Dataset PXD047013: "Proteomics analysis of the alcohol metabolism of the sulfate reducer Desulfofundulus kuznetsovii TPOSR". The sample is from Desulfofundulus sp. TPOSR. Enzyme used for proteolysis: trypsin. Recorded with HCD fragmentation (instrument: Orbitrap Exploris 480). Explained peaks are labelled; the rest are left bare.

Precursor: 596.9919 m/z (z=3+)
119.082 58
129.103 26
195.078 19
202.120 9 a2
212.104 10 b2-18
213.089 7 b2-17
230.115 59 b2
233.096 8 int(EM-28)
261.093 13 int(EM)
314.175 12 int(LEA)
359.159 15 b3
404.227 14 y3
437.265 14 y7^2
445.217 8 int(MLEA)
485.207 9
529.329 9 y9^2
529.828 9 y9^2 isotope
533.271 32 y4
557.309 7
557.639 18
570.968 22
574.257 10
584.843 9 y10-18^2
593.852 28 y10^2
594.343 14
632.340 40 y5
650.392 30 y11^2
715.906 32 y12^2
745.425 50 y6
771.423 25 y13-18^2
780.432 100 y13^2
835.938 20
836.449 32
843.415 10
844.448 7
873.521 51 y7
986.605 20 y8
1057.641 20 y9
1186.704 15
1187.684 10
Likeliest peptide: TQEMLEAIKLVEQTR (very high)
Modifications: none | Elemental formula: C76H133N21O26S | Theoretical neutral mass: 1787.9451 Da | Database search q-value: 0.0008 | Protein: Succinate dehydrogenase / fumarate reductase flavoprotein subunit (SAMN02745219_03089, A0A1M6L904) | Peptide ends: one end was not made by the enzyme